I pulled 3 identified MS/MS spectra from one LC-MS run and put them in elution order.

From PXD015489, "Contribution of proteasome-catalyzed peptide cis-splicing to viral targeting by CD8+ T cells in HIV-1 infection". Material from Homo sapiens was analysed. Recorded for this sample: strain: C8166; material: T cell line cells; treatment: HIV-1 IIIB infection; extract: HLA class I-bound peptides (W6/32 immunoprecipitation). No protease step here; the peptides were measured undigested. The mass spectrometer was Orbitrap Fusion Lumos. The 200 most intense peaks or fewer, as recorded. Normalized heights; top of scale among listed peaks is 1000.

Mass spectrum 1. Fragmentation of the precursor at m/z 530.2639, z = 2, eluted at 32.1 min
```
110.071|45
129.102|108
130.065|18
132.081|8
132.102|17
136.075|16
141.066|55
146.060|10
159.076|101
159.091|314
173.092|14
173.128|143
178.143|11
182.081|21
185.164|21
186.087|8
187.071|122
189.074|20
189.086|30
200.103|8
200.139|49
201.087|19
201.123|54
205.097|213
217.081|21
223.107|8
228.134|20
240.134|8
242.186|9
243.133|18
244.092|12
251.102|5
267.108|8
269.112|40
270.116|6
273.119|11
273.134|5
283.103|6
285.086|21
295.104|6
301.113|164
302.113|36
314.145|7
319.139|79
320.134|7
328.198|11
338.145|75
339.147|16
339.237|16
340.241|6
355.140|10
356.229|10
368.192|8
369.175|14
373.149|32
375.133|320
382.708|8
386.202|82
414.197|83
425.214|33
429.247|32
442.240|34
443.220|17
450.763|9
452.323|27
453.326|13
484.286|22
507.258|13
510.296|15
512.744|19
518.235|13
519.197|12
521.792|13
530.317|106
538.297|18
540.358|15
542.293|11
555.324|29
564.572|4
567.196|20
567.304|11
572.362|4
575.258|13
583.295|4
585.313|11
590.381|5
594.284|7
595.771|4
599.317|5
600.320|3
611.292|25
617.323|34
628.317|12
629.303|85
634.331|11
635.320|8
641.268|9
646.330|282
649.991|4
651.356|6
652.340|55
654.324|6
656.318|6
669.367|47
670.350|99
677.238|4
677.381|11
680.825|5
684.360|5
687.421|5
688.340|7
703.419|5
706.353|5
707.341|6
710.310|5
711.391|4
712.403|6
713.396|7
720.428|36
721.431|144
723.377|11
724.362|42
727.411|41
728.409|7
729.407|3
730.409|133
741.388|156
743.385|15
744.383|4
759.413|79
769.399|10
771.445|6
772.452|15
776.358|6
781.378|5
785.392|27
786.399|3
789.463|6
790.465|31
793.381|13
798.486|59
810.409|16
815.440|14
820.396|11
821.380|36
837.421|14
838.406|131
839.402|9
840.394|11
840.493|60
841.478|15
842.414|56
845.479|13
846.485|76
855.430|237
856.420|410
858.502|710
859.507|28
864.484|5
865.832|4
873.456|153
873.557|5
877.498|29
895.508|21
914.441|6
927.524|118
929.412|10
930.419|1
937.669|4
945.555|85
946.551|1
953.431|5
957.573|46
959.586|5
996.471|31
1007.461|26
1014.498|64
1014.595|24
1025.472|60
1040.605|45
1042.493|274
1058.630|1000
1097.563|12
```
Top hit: GENIKQANW - 99%
Fragment assignments:
a2: 159.076
W immonium: 159.091
b2: 187.071
y1: 205.097
a3: 273.119
b3-H2O: 283.103
b3: 301.113
y2-NH3: 302.113
internal QAN: 314.145
y2: 319.139
internal KQA: 328.198
internal NIK: 356.229
y3-NH3: 373.149
a4: 386.202
b4: 414.197
internal KQAN: 442.240
internal NIKQ: 484.286
y4: 518.235
b5: 542.293
y5-NH3: 629.303
y5: 646.330
b6-H2O: 652.340
b6: 670.350
a7: 713.396
b7-H2O: 723.377
b7-NH3: 724.362
b7: 741.388
y6: 759.413
b8-H2O: 837.421
b8-NH3: 838.406
b8-NH3+i: 839.402
b8: 855.430
y7: 873.456

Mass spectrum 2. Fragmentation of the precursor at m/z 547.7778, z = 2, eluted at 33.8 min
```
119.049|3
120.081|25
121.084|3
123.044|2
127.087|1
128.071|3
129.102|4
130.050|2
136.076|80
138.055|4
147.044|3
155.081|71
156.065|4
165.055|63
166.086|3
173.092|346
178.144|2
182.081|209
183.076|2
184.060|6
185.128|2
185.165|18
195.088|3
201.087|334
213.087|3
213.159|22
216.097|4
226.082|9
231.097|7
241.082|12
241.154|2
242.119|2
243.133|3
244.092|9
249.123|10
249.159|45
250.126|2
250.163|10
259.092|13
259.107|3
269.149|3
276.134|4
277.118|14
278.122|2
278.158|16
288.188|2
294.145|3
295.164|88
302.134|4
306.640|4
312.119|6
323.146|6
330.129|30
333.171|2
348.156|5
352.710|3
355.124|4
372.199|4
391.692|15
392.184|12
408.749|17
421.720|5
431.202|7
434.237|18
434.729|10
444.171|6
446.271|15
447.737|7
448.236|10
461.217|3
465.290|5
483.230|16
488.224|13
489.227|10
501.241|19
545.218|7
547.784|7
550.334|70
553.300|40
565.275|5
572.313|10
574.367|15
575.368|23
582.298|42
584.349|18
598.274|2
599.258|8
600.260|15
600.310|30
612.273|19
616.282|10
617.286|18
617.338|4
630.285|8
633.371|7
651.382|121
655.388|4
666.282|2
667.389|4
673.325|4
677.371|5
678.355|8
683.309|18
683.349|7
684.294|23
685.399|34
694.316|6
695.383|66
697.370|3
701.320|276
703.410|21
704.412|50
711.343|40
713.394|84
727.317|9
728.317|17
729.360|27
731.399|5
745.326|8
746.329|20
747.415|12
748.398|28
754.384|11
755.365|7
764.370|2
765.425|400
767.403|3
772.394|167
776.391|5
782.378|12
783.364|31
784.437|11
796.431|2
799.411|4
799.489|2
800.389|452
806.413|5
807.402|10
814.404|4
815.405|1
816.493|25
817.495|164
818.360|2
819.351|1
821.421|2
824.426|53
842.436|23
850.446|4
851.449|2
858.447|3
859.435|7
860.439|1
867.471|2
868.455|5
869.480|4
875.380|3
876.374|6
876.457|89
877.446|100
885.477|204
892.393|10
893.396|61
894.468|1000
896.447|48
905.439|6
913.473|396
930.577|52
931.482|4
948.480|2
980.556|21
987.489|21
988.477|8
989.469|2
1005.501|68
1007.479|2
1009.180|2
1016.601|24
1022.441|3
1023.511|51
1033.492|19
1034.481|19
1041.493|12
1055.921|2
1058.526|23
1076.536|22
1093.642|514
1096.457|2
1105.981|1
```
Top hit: AEENTRVLY - 99%
Fragment assignments:
Y immonium: 136.076
a2: 173.092
y1: 182.081
b2-H2O: 183.076
internal VL-CO: 185.165
b2: 201.087
internal VL: 213.159
internal NT: 216.097
internal EN-H2O: 226.082
internal EE-CO: 231.097
internal EE-H2O: 241.082
internal EN: 244.092
internal EE: 259.092
y2: 295.164
a3: 302.134
b3-H2O: 312.119
b3: 330.129
internal NTR: 372.199
b7-H2O(2+): 391.692
b7-NH3(2+): 392.184
b4: 444.171
y7(2+): 447.737
b8-H2O(2+): 448.236
internal ENTR: 501.241
b5: 545.218
y4: 550.334
y5-H2O: 633.371
y5: 651.382
a6: 673.325
b6-H2O: 683.309
b6-NH3: 684.294
b6: 701.320
y6-H2O: 747.415
y6-NH3: 748.398
y6: 765.425
a7: 772.394
b7-H2O: 782.378
b7-NH3: 783.364
b7: 800.389
y7-H2O: 876.457
y7-NH3: 877.446
a8: 885.477
y7: 894.468
b8-NH3: 896.447
b8: 913.473
y8-H2O: 1005.501
y8: 1023.511
Looks chimeric with: AEFEQGHQF (2+), giving y1 166.086, y2 294.145, b3 348.156, y3 431.202, y4 488.224, y5 616.282, y6 745.326, y7 892.393

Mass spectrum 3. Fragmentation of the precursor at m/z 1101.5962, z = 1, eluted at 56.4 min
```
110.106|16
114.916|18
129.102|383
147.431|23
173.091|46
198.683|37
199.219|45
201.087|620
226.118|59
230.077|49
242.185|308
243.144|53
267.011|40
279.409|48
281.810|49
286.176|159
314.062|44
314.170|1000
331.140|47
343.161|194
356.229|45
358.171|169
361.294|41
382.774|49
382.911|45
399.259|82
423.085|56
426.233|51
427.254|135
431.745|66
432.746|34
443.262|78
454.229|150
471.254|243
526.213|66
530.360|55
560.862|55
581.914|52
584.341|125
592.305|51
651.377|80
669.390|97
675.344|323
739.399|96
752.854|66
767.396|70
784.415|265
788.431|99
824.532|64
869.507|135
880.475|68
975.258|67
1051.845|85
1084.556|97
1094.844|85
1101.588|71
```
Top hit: AEIIKNDLW - 99%
Fragment assignments:
a2: 173.091
b2: 201.087
internal ND: 230.077
internal IK: 242.185
internal KN: 243.144
a3: 286.176
b3: 314.170
internal NDL: 343.161
internal IKN: 356.229
internal KND: 358.171
a4: 399.259
b4: 427.254
internal IKND: 471.254
b6-H2O: 651.377
b6: 669.390
y5: 675.344
b7-NH3: 767.396
b7: 784.415
y6: 788.431
b8-NH3: 880.475
p-NH3: 1084.556
p: 1101.588